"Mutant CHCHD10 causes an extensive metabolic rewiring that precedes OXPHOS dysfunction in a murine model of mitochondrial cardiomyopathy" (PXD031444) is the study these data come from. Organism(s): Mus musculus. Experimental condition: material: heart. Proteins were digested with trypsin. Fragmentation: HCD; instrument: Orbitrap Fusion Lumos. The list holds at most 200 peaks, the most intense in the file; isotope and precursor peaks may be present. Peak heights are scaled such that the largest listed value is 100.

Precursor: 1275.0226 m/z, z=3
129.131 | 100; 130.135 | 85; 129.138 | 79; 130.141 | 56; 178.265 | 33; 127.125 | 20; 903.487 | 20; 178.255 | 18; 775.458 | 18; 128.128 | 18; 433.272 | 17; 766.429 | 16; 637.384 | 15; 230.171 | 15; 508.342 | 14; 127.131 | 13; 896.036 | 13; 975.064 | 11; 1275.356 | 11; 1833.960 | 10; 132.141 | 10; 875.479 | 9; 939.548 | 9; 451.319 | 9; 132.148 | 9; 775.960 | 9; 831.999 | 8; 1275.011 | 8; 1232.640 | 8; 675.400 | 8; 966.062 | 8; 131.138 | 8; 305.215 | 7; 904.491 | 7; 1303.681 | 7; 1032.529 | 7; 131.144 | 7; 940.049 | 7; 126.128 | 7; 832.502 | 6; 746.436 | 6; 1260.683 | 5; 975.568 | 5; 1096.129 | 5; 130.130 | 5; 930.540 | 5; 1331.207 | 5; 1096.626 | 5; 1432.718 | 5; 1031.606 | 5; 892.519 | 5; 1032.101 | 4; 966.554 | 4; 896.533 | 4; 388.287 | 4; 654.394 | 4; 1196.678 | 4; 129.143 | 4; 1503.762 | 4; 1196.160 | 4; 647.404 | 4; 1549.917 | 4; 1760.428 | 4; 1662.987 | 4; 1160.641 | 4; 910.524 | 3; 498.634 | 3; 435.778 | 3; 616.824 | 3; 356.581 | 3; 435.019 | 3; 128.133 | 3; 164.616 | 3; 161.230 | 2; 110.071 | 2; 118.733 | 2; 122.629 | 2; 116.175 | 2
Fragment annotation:
y1 451.32
y2 508.34
y3 637.38
y4 766.43
y5 903.49
y6 1032.53
y8 1232.64
y8^2 616.82
y9 1303.68
y10 1432.72
y11 1503.76
b1 433.27
b3 675.40
b4 746.44
b5 875.48
b6^2 654.39
b8 1549.92
b8^2 775.46
b9 1662.99
b9^2 832.00
b10^2 896.04
b11^2 939.55
b12^2 975.06
b13^2 1031.61
b14^2 1096.13
b15^2 1160.64
b16^2 1196.16
b17^2 1260.68
b11-H2O^2 930.54
b12-H2O^2 966.06
b19-NH3^2 1331.21
a3 647.40
prec^3 1275.01
immonium H 110.07
tag ion 305.22
tag reporter 126.13
tag reporter 127.13
tag reporter 127.13
tag reporter 128.13
tag reporter 128.13
tag reporter 129.13
tag reporter 129.14
tag reporter 129.14
tag reporter 130.13
tag reporter 130.14
tag reporter 130.14
tag reporter 131.14
tag reporter 131.14
tag reporter 132.14
tag reporter 132.15
b8^2 isotope 775.96
b9^2 isotope 832.50
b10^2 isotope 896.53
y5 isotope 904.49
b11^2 isotope 940.05
b12^2 isotope 975.57
b13^2 isotope 1032.10
b14^2 isotope 1096.63
prec^3 isotope 1275.36
Ranked matches:
#1 [TMTpro]-QLEAEK[TMTpro]LELQSALEEAEASLEHEEGK[TMTpro] | 99%
Modifications: a TMTpro tag on the N-terminus, a TMTpro tag on K6 and a TMTpro tag on K26 | Formula: C147[13C]21H275N35[15N]6O58 | Theoretical neutral mass: 3822.0356 Da | Mass error: +2.7 ppm | Protein's organism: Mus musculus | Precursor neutral mass: 3822.046 Da | Order taken from the database: L2-E3, L7-E8, S19-L20